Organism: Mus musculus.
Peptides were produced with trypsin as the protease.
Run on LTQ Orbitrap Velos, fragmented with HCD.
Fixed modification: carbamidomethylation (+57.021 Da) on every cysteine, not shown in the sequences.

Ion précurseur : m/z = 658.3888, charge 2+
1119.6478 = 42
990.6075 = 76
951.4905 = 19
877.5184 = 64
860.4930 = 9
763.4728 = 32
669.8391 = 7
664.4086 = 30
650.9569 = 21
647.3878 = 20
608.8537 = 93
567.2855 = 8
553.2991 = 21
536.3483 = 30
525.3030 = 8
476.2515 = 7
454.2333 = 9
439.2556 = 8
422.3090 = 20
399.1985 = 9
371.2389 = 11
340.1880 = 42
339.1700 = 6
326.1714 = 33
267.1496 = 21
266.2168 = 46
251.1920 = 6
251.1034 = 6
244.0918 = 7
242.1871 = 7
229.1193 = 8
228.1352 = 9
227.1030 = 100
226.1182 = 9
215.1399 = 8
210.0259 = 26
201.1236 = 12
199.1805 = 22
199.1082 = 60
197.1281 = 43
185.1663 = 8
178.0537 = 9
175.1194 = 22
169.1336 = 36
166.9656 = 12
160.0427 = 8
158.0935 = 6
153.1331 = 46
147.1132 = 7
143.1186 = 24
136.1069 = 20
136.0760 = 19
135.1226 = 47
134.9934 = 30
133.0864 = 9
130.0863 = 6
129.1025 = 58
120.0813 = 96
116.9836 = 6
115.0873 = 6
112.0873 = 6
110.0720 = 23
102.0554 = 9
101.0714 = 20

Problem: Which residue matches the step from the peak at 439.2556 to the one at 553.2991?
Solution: Difference 114.0435, in line with asparagine (N) (residue mass 114.0429).

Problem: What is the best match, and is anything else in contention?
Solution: VPELNVQNGVLK[+6.0201] (firm)

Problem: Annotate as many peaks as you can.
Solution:
immonium Q: 101.0714
immonium E: 102.0554
y1-H2O+: 135.1226
y1-NH3+: 136.1069
y1+: 153.1331
a2+: 169.1336
b2+: 197.1281
internal PE-CO: 199.1082
internal PE: 227.1030
internal LN: 228.1352
y2+: 266.2168
b3+: 326.1714
internal PEL: 340.1880
internal VQNG: 399.1985
y4+: 422.3090
b4+: 439.2556
internal PELN: 454.2333
a5+: 525.3030
y5+: 536.3483
b5+: 553.2991
y11++: 608.8537
y6-NH3+: 647.3878
y6+: 664.4086
y7+: 763.4728
y8-NH3+: 860.4930
y8+: 877.5184
b9+: 951.4905
y9+: 990.6075
y10+: 1119.6478

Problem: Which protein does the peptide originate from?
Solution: Splicing factor 3B subunit 1 (Sf3b1, Q99NB9), residues 1138 to 1149.

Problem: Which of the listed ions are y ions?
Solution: y1, y2, y4, y5, y6, y7, y8, y9, y10 and y11.

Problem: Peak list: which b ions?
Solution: b2, b3, b4, b5 and b9.